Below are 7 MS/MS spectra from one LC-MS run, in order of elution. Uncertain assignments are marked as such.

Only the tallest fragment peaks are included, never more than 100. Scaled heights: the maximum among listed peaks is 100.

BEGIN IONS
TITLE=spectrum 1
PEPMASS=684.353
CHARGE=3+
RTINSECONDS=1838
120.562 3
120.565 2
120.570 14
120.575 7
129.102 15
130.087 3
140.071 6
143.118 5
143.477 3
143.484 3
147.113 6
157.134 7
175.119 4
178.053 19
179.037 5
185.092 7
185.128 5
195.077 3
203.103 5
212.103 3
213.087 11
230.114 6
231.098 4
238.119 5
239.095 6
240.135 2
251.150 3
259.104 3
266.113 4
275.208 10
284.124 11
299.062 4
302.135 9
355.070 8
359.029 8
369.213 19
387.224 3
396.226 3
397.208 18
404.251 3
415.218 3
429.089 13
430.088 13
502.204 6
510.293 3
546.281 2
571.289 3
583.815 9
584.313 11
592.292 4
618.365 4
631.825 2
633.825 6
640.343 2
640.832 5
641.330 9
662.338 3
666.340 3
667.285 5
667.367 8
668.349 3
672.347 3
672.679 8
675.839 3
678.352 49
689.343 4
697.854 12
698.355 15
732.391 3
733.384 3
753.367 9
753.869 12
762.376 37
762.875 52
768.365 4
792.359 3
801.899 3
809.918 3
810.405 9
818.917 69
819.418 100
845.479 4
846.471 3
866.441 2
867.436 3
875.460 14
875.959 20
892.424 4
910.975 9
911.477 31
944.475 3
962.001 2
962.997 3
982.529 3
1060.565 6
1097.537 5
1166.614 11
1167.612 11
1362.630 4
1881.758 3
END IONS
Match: QTAIIENN[Deamidated]PSHLEQAEKK - low, 50%; else QTAIIEN[Deamidated]NPSHLEQAEKK - very low, 25%
The peaks do not settle the modification site.
Fragment ions (best match): 129.10 is y1-H2O, 130.09 is y1-NH3, 147.11 is y1, 157.13 is int AI-CO, 185.09 is int PS, 185.13 is int AI, 212.10 is b2-H2O, 213.09 is b2-NH3, 230.11 is b2, 251.15 is int HL, 275.21 is y2, 284.12 is b3-NH3, 387.22 is y3-NH3, 396.23 is b4-H2O, 397.21 is b4-NH3, 404.25 is y3, 510.29 is b5-NH3, 583.82 is y10(2+), 584.31 is y10(2+) M+1, 641.33 is y11(2+), 678.35 is precursor-H2O(3+), 689.34 is y12-H2O(2+), 698.36 is y12(2+), 732.39 is y6, 753.87 is y13-H2O(2+), 762.88 is y13(2+), 810.41 is y14-H2O(2+), 819.42 is y14(2+), 845.48 is y7, 867.44 is b8-H2O, 875.96 is y15(2+), 911.48 is y16(2+), 944.48 is b17-NH3(2+), 962.00 is y17(2+), 982.53 is y8, 1166.61 is y10, 1167.61 is y10 M+1

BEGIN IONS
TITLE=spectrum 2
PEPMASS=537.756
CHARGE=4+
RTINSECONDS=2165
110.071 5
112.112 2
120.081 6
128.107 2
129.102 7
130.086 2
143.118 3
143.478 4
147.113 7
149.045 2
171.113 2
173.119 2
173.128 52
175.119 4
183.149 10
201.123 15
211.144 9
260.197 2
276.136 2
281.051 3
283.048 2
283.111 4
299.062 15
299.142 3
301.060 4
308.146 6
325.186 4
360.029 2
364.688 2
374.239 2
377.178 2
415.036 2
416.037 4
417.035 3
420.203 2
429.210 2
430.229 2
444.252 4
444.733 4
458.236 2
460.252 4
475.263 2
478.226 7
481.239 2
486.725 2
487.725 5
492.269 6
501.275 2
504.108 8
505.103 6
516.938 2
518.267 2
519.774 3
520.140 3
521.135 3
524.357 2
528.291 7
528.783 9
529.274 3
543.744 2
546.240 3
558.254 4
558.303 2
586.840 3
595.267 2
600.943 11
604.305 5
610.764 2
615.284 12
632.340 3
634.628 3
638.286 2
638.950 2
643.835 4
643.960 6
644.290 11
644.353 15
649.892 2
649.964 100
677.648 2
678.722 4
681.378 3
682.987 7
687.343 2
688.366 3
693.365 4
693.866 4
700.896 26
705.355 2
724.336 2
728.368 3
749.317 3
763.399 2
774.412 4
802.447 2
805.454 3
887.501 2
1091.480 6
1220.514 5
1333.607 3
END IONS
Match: TVFQSRDDINDEIHTS[Formyl]SR - low, 45%; else TVFQSRDDINDEIHTSS[Formyl]R - low, 45%
The peaks do not settle the modification site.
Fragment ions (best match): 110.07 is Imm-H, 120.08 is Imm-F, 173.13 is a2, 175.12 is y1, 201.12 is b2, 276.14 is int FQ, 299.14 is y5-H2O(2+), 308.15 is y5(2+), 364.69 is y6(2+), 377.18 is y3, 420.20 is y7-H2O(2+), 429.21 is y7(2+), 458.24 is b4-H2O, 478.23 is y4, 481.24 is int EIHT, 486.73 is y8(2+), 487.73 is y16(4+), 543.74 is y9(2+), 558.25 is y14(3+), 600.94 is y15(3+), 615.28 is y5, 649.96 is y16(3+), 682.99 is y17(3+), 728.37 is y6

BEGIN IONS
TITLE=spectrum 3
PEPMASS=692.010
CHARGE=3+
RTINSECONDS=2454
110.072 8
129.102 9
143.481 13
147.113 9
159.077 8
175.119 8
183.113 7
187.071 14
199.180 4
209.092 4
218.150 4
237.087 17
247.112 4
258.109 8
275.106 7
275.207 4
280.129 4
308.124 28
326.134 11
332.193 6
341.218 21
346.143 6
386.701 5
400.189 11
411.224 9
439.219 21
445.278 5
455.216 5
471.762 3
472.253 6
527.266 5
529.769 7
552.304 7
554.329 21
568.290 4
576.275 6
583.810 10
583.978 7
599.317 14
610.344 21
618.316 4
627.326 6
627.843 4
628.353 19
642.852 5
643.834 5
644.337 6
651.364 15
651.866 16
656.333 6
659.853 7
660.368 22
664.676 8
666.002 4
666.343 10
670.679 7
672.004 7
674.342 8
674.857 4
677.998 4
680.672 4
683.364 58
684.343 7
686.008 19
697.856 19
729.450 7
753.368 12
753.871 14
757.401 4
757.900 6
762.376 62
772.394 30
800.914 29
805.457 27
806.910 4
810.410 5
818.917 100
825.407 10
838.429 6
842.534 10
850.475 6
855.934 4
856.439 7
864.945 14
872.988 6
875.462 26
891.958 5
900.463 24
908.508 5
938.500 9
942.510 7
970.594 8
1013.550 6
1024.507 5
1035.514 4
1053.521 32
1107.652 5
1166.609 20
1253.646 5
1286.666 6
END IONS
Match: [Acetyl]-MTAQSQVSWAHPEYIKR - medium, 75%
Fragment ions: 110.07 is Imm-H, 175.12 is y1, 247.11 is a2, 275.11 is b2, 346.14 is b3, 471.76 is y7(2+), 643.83 is y10(2+), 644.34 is y10(2+) M+1, 686.01 is precursor-H2O(3+), 757.40 is y12(2+), 757.90 is y12(2+) M+1, 800.91 is y13(2+), 805.46 is y6, 855.93 is y14-H2O(2+), 856.44 is y14-NH3(2+), 864.95 is y14(2+), 900.46 is y15(2+), 942.51 is y7, 1013.55 is y8, 1286.67 is y10

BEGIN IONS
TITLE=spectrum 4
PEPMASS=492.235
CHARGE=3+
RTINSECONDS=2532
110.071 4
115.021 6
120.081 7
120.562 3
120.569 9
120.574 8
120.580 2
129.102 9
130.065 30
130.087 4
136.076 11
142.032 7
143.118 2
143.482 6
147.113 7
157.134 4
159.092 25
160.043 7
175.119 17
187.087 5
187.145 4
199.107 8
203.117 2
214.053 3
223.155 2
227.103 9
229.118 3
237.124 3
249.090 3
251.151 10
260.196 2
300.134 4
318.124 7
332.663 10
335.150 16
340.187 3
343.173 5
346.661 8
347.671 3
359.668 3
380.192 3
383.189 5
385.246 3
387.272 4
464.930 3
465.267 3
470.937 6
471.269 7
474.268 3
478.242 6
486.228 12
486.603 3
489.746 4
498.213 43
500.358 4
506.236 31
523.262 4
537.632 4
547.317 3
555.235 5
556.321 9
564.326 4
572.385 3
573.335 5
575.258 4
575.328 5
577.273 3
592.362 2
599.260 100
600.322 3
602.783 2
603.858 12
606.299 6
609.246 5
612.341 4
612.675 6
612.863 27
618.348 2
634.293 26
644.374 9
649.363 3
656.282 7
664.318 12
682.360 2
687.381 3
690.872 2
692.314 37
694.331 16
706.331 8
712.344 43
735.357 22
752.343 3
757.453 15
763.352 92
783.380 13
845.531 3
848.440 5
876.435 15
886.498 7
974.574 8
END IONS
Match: [Carbamidomethyl]-REYWALTYC[Carbamidomethyl]R - low, 45%; else RE[Carbamidomethyl]YWALTYC[Carbamidomethyl]R - very low, 25%
The peaks do not settle the modification site.
Fragment ions (best match): 136.08 is Imm-Y, 159.09 is Imm-W, 175.12 is y1, 300.13 is y4(2+), 318.12 is y2-NH3, 335.15 is y2, 343.17 is b2, 346.66 is b4(2+), 347.67 is y5-H2O(2+), 383.19 is y6-H2O(2+), 478.24 is a3, 486.23 is precursor-H2O(3+), 498.21 is y3, 506.24 is b3, 599.26 is y4, 664.32 is a4, 692.31 is b4, 694.33 is y5-H2O, 712.34 is y5, 735.36 is a5, 763.35 is b5, 783.38 is y6, 848.44 is a6, 876.44 is b6

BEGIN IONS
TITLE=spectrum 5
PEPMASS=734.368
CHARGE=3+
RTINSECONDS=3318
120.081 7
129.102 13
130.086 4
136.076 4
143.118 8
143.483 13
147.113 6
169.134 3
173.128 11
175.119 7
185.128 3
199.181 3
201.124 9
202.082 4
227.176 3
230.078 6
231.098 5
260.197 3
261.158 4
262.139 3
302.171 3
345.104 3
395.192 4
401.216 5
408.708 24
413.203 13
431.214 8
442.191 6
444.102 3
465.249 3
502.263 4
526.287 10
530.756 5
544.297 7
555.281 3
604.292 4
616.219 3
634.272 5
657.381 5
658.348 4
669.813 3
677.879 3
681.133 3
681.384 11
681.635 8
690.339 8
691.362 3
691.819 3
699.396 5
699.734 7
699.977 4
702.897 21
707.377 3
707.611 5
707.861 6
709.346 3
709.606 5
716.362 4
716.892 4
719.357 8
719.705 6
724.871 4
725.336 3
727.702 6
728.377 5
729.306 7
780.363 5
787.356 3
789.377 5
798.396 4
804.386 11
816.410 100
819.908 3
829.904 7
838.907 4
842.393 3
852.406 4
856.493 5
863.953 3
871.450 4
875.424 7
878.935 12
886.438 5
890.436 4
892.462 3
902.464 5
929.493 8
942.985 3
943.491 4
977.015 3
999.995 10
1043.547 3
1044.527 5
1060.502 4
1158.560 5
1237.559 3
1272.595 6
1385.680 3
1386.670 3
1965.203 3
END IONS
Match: SITEIIAEADNN[Deamidated]IPSEQIDK - medium, 75%; else SITEIIAEADN[Deamidated]NIPSEQIDK - very low, 25%
The peaks do not settle the modification site.
Fragment ions (best match): 129.10 is y1-H2O, 130.09 is y1-NH3, 147.11 is y1, 173.13 is a2, 201.12 is b2, 262.14 is y2, 302.17 is b3, 345.10 is int DNN[Deamidated], 408.71 is y7(2+), 413.20 is b4-H2O, 431.21 is b4, 442.19 is int PSEQ, 465.25 is y8(2+), 526.29 is b5-H2O, 544.30 is b5, 555.28 is int PSEQI, 657.38 is b6, 719.36 is y6, 798.40 is y7-H2O, 816.41 is y7, 929.49 is y8, 1044.53 is y9, 1158.56 is y10, 1272.60 is b12, 1385.68 is b13

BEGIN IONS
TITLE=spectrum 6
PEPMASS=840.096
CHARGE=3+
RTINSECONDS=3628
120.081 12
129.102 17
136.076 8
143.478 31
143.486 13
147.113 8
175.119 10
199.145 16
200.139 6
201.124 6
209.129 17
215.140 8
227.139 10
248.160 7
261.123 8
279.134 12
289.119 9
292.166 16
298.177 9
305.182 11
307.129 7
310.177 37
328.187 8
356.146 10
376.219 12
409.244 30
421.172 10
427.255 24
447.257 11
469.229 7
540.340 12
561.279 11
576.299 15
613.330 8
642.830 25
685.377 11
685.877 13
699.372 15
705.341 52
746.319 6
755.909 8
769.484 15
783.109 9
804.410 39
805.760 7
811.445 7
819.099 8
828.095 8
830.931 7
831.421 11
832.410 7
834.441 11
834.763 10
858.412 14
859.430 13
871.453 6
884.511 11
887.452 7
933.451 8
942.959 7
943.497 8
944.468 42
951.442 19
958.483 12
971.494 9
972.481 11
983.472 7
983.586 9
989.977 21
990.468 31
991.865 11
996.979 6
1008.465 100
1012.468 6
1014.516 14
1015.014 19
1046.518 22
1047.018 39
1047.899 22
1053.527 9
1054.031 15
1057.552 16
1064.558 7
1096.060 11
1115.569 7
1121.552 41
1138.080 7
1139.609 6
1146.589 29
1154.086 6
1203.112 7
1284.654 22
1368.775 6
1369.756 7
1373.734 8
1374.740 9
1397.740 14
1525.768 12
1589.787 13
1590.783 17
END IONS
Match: ITTVLNMK[Formyl]PEEILGM[Oxidation]VEEAAGTK - very low, 30%; else ITT[Formyl]VLNMKPEEILGM[Oxidation]VEEAAGTK - very low, 25%
The peaks do not settle the modification site.
Fragment ions (best match): 129.10 is y1-H2O, 147.11 is y1, 215.14 is b2, 248.16 is y2, 298.18 is b3-H2O, 305.18 is y3, 356.15 is int PEE, 376.22 is y4, 447.26 is y5, 469.23 is int PEEI, 561.28 is y11(2+), 576.30 is y6, 642.83 is b11(2+), 699.37 is b12(2+), 705.34 is y7, 755.91 is b13(2+), 804.41 is y8, 887.45 is y9-CH4SO, 944.47 is y10-CH4SO, 951.44 is y9, 990.47 is y10-H2O, 1008.47 is y10, 1057.55 is y11-CH4SO, 1121.55 is y11, 1203.11 is y22(2+), 1284.65 is b11, 1397.74 is b12, 1525.77 is y15-CH4SO, 1589.79 is y15, 1590.78 is y15 M+1

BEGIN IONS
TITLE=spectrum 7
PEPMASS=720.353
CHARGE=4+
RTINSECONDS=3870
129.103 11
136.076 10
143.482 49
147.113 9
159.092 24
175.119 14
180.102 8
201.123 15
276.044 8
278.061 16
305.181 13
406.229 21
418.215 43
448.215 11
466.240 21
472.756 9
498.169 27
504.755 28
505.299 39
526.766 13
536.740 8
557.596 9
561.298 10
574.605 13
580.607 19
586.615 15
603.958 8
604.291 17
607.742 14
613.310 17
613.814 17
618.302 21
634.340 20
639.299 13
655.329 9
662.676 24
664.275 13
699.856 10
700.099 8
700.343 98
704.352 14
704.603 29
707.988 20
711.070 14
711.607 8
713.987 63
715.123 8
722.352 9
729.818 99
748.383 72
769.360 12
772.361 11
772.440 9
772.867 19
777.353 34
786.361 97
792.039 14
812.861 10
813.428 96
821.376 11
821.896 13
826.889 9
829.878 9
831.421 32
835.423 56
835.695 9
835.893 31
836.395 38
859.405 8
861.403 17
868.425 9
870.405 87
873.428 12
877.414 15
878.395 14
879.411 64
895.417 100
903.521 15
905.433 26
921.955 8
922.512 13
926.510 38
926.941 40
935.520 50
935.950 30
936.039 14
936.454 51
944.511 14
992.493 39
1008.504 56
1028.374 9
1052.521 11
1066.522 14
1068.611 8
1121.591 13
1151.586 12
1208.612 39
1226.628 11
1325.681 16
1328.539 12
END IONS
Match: EFDNKGVRDYAM[Dioxidation]IVSLLM[Oxidation]NEVTSAK - fairly high, 85%
Fragment ions: 129.10 is y1-H2O, 136.08 is Imm-Y, 147.11 is y1, 201.12 is y2-NH3, 305.18 is y3, 406.23 is y4, 448.22 is y8(2+), 472.76 is y9-CH4SO(2+), 504.76 is y9(2+), 505.30 is y5, 557.60 is b14(3+), 561.30 is y10(2+), 586.62 is b15(3+), 634.34 is y6, 639.30 is b11-H2O(2+), 704.35 is precursor-CH4SO(4+), 704.60 is precursor-CH4SO(4+) M+1, 729.82 is b12(2+), 748.38 is y7, 772.36 is b7-H2O, 777.35 is b13-H2O(2+), 786.36 is b13(2+), 792.04 is b20(3+), 826.89 is b14-H2O(2+), 831.42 is y8-CH4SO, 835.89 is b14(2+), 836.40 is b14(2+) M+1, 870.41 is b15-H2O(2+), 877.41 is y8-H2O, 878.40 is y8-NH3, 879.41 is b15(2+), 895.42 is y8, 926.94 is b16-H2O(2+), 935.95 is b16(2+), 936.45 is b16(2+) M+1, 992.49 is b17(2+), 1008.50 is y9, 1121.59 is y10, 1208.61 is y11

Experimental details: The sample was obtained from Caenorhabditis elegans. Conditions of this sample: treatment: BS3 cross-linking; dose: 0.5 mM BS3; extract: in-gel trypsin digest of cross-linked bands. Proteins were cut into peptides with trypsin. MS used: Orbitrap Ascend.